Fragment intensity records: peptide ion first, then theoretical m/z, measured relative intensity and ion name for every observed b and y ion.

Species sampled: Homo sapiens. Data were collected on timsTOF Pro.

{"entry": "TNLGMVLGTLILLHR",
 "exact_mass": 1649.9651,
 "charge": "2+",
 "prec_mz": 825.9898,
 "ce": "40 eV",
 "masses": [216.098, 312.178, 329.182, 386.203, 425.262, 517.244, 538.346, 616.312, 651.430, 729.396, 764.514, 786.418, 865.562, 922.583, 1035.667, 1134.736, 1265.776, 1322.798, 1435.882],
 "heights": [839, 852, 494, 358, 568, 531, 1000, 395, 556, 580, 605, 284, 963, 827, 901, 271, 284, 136, 309],
 "annotation": ["b2", "y2", "b3", "b4", "y3", "b5", "y4", "b6", "y5", "b7", "y6", "b8", "y7", "y8", "y9", "y10", "y11", "y12", "y13"]}

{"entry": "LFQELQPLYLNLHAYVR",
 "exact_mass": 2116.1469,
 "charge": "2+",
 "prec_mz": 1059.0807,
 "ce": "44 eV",
 "masses": [508.288, 518.261, 759.404, 969.540, 1358.758, 1359.731, 1486.817],
 "heights": [1000, 448, 362, 724, 172, 552, 172],
 "annotation": ["y4", "b4", "b6", "b8", "y11", "b11", "y12"]}

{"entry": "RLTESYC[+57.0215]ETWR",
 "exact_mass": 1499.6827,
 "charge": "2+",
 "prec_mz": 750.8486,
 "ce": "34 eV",
 "masses": [500.283, 587.315, 750.378, 751.319, 1039.451, 1130.457],
 "heights": [410, 180, 1000, 810, 100, 120],
 "annotation": ["b4", "b5", "b6", "y5", "b8", "y8"]}

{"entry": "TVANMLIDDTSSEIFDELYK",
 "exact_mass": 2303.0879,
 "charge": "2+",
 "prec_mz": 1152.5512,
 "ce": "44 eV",
 "masses": [423.260, 517.244, 552.303, 630.328, 667.330, 743.412, 814.398, 858.439, 927.482, 973.466, 1056.525, 1074.514, 1143.557, 1161.546, 1331.637, 1377.620, 1446.663, 1490.704, 1561.690, 1674.775],
 "heights": [124, 948, 278, 1000, 412, 794, 93, 454, 639, 299, 93, 93, 536, 412, 186, 361, 227, 237, 217, 93],
 "annotation": ["y3", "b5", "y4", "b6", "y5", "b7", "y6", "b8", "y7", "b9", "y8", "b10", "y9", "b11", "y11", "b13", "y12", "b14", "y13", "y14"]}

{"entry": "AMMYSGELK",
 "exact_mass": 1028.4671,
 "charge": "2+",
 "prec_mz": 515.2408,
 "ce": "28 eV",
 "masses": [260.197, 446.261, 533.293, 696.356, 827.397, 958.437],
 "heights": [320, 164, 180, 434, 1000, 705],
 "annotation": ["y2", "y4", "y5", "y6", "y7", "y8"]}

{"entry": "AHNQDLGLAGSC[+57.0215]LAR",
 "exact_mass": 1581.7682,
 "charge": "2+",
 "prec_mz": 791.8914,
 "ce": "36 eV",
 "masses": [323.146, 359.240, 451.205, 566.232, 606.303, 663.324, 679.316, 734.361, 736.337, 849.421, 904.467, 920.458, 977.480, 1017.551, 1132.578, 1260.636, 1374.679],
 "heights": [612, 350, 587, 638, 400, 525, 712, 375, 350, 462, 475, 337, 688, 712, 312, 1000, 700],
 "annotation": ["b3", "y3", "b4", "b5", "y5", "y6", "b6", "y7", "b7", "b8", "y9", "b9", "b10", "y10", "y11", "y12", "y13"]}

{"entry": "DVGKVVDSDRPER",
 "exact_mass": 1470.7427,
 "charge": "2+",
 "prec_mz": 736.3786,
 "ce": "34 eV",
 "masses": [557.315, 598.356, 713.383, 759.374, 915.442],
 "heights": [585, 537, 1000, 537, 463],
 "annotation": ["y4", "b6", "b7", "y6", "b9"]}

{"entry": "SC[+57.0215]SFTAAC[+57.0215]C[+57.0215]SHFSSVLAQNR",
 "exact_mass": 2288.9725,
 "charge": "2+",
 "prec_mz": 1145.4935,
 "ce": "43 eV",
 "masses": [488.258, 601.342, 654.255, 1021.543, 1405.664, 1416.513, 1565.695, 1636.732],
 "heights": [1000, 268, 394, 141, 127, 169, 268, 324],
 "annotation": ["y4", "y5", "b6", "y9", "y12", "b12", "y13", "y14"]}

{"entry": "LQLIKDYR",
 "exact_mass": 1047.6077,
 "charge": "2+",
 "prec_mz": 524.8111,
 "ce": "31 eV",
 "masses": [242.150, 338.182, 355.234, 453.209, 581.304, 694.388, 711.440, 807.472, 935.531],
 "heights": [539, 500, 372, 449, 782, 961, 276, 1000, 154],
 "annotation": ["b2", "y2", "b3", "y3", "y4", "y5", "b6", "y6", "y7"]}

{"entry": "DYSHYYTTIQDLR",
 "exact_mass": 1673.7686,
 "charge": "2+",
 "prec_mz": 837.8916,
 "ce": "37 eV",
 "masses": [288.203, 366.130, 403.230, 503.188, 531.289, 644.373, 666.252, 745.420, 829.315, 846.468, 1009.531, 1172.595, 1309.654, 1387.580],
 "heights": [292, 915, 189, 1000, 462, 104, 812, 113, 547, 415, 462, 509, 179, 490],
 "annotation": ["y2", "b3", "y3", "b4", "y4", "y5", "b5", "y6", "b6", "y7", "y8", "y9", "y10", "b11"]}

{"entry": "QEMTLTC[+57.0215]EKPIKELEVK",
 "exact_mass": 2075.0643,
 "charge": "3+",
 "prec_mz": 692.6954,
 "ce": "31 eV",
 "masses": [246.181, 478.295, 488.308, 490.197, 542.342, 606.864, 617.350, 686.879, 737.403, 745.445, 793.945, 844.469, 864.359, 909.989, 915.952, 955.582, 974.510, 993.402, 1212.720, 1473.798],
 "heights": [504, 652, 87, 183, 1000, 339, 200, 391, 722, 165, 478, 574, 348, 843, 165, 78, 78, 339, 165, 183],
 "annotation": ["y2", "y8^2", "y4", "b4", "y9^2", "y10^2", "y5", "y11^2", "y12^2", "y6", "y13^2", "y14^2", "b7", "y15^2", "b15^2", "y8", "y16^2", "b8", "y10", "y12"]}

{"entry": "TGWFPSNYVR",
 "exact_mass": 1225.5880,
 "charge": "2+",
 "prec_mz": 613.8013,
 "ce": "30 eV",
 "masses": [274.187, 345.156, 492.224, 551.294, 638.326, 735.378, 882.447],
 "heights": [513, 734, 260, 143, 480, 1000, 201],
 "annotation": ["y2", "b3", "b4", "y4", "y5", "y6", "y7"]}

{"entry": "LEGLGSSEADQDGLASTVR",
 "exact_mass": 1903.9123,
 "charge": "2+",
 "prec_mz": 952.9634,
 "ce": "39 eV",
 "masses": [274.187, 300.155, 375.235, 413.239, 462.267, 470.261, 533.304, 557.293, 646.388, 703.410, 773.368, 818.437, 844.405, 946.495, 959.432, 1061.522, 1087.490, 1132.559, 1202.517, 1259.539, 1261.602, 1348.634, 1372.623, 1435.666, 1443.660, 1492.687, 1631.740, 1662.793],
 "heights": [768, 651, 604, 488, 407, 709, 1000, 395, 233, 244, 244, 209, 105, 430, 128, 674, 360, 116, 570, 488, 221, 465, 233, 546, 500, 279, 279, 570],
 "annotation": ["y2", "b3", "y3", "b4", "y4", "b5", "y5", "b6", "y6", "y7", "b8", "y8", "b9", "y9", "b10", "y10", "b11", "y11", "b12", "b13", "y12", "y13", "b14", "y14", "b15", "y15", "b17", "y17"]}

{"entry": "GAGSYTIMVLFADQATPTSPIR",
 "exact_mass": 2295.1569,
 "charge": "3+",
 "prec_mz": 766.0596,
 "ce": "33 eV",
 "masses": [335.698, 385.256, 386.222, 436.183, 472.288, 485.769, 537.230, 543.283, 573.336, 650.314, 670.388, 771.436, 781.355, 842.473, 880.423, 880.474, 970.532, 993.507, 1085.559, 1416.748],
 "heights": [113, 399, 470, 113, 167, 464, 345, 232, 280, 143, 1000, 149, 119, 565, 262, 339, 202, 280, 315, 65],
 "annotation": ["y6^2", "y3", "y7^2", "b5", "y4", "y9^2", "b6", "y10^2", "y5", "b7", "y6", "y7", "b8", "y8", "b9", "y16^2", "y9", "b10", "y10", "y13"]}